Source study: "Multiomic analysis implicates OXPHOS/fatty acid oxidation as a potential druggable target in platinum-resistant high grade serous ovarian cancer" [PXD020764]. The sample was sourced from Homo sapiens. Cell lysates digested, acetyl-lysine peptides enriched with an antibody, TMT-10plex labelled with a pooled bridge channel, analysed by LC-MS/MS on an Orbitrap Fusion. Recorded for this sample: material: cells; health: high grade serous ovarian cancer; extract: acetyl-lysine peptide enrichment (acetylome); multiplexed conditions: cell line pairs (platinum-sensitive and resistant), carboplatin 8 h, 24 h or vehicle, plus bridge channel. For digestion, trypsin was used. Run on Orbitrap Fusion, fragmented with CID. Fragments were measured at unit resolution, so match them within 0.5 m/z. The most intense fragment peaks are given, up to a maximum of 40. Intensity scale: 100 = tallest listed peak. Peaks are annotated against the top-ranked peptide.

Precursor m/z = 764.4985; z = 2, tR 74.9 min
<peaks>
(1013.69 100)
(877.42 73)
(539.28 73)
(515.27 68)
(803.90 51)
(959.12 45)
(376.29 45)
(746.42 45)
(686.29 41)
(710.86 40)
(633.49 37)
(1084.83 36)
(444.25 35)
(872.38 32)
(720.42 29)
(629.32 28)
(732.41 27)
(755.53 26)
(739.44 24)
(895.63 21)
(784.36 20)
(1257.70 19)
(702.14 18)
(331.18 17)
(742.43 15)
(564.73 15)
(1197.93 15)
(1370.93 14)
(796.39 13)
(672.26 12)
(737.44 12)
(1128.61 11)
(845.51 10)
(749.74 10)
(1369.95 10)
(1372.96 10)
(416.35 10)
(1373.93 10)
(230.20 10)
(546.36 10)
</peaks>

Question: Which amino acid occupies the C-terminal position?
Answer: K = lysine.

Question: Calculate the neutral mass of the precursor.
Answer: 1526.982 Da = 2 × (m/z − 1.00728).

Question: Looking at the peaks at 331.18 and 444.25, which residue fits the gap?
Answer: Delta = 113.07; match: leucine or isoleucine (L/I) (residue mass 113.08).

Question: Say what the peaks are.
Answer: b1 331.18, y1 376.29, a2 416.35, b2 444.25, b3 515.27, y2 546.36, y3 633.49, y4 732.41, p-H2O^2 755.53, b6 796.39, y5 845.51, b7 895.63, y7 1013.69, y8 1084.83, y9 1197.93

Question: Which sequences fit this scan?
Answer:
- (tmt)-TIAPALVSK(ac)K(tmt) (almost certain, 99%)

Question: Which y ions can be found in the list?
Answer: y1, y2, y3, y4, y5, y7, y8 and y9.